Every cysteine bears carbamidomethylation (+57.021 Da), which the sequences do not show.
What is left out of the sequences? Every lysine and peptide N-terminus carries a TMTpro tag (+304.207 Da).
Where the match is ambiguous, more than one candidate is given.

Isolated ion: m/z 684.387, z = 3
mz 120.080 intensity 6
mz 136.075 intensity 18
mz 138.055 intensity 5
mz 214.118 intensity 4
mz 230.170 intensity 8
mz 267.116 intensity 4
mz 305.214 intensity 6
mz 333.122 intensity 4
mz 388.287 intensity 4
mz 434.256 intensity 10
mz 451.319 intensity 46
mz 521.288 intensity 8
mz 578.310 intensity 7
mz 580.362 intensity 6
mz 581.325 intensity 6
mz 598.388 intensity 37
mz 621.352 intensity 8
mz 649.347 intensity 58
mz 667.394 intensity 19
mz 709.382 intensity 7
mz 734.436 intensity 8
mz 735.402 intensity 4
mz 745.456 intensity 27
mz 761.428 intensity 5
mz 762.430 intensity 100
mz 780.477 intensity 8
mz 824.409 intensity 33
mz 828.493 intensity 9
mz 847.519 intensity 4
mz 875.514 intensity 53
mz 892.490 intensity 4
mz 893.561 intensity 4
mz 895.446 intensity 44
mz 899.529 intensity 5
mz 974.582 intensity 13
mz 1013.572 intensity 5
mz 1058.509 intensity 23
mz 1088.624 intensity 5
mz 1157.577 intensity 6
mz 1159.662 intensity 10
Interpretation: TDGALLVNAM[Oxidation]FFK 0.99
Modifications: oxidation on M10; Formula: C82[13C]14H153N17[15N]4O25S; Bond coverage: 11 of 12; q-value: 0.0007; Neutral mass: 2050.139 Da; Order taken from the database: T1-D2
Annotation: 451.319 is y1 +K, 598.388 is y2 +F, 745.456 is y3 +F, 892.490 is y4 +M[Oxidation], 521.288 is b2 +TD, 578.310 is b3 +G, 649.347 is b4 +A, 762.430 is b5 +L, 875.514 is b6 +L, 974.582 is b7 +V, 1088.624 is b8 +N, 1159.662 is b9 +A, 828.493 is y4-CH4SO, 899.529 is y5-CH4SO, 1013.572 is y6-CH4SO, 621.352 is a4, 734.436 is a5, 847.519 is a6, 214.118 is internal VN, 333.122 is internal NAM[Oxidation], 120.080 is immonium F, 305.214 is whole tag

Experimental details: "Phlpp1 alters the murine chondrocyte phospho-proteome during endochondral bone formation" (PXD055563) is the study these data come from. The sample originates from Mus musculus. The sample: material: chondrocytes; extract: total protein (unenriched); fraction: 03. Protease: trypsin. The instrument used was Orbitrap Fusion Lumos.